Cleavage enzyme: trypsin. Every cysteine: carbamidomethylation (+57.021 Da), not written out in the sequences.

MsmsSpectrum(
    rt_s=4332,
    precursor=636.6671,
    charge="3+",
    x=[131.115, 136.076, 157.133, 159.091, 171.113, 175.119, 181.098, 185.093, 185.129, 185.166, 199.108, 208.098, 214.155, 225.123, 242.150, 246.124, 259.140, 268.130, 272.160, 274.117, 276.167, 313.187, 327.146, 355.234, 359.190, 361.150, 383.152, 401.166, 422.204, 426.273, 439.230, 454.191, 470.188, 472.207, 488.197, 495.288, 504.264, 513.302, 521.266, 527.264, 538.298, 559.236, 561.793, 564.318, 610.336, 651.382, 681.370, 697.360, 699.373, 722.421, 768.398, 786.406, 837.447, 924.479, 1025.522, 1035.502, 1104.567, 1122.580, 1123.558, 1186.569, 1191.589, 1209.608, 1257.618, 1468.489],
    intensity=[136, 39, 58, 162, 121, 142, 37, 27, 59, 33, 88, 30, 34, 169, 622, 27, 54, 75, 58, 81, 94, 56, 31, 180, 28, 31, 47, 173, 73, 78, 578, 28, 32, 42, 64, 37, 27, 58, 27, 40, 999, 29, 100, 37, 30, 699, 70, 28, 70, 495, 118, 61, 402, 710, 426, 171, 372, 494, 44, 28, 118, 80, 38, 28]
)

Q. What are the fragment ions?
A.
175.119,y1
276.167,y2
439.230,y3
538.298,y4
651.382,y5
722.421,y6
837.447,y7
924.479,y8
1025.522,y9
1122.580,y10
561.793,y10^2
1209.608,y11
242.150,b2
355.234,b3
426.273,b4
513.302,b5
786.406,b7
1186.569,b11
1257.618,b12
259.140,y2-NH3
422.204,y3-NH3
521.266,y4-NH3
504.264,y9-H2O^2
1104.567,y10-H2O
1191.589,y11-H2O
225.123,b2-NH3
495.288,b5-H2O
681.370,b6-H2O
768.398,b7-H2O
214.155,a2
157.133,int(LA-CO)
171.113,int(PT-CO)
181.098,int(PT-H2O)
185.093,int(SP)
185.129,int(LA)
199.108,int(PT)
246.124,int(SW-CO)
272.160,int(LAS)
274.117,int(SW)
313.187,int(QLA)
361.150,int(SWS)
401.166,int(PTSD)
472.207,int(PTSDA)
136.076,imm(Y)
159.091,imm(W)

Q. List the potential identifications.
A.
- LQLASWSPTSDAIVYTR	very strong

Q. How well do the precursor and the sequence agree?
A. Error +0.3 ppm vs. calculated m/z 636.6669.

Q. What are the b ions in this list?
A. b2, b3, b4, b5, b7, b11 and b12.

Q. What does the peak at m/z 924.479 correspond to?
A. m/z 924.479 is due to y8, that is, the last 8 residues (SDAIVYTR), charge 1+.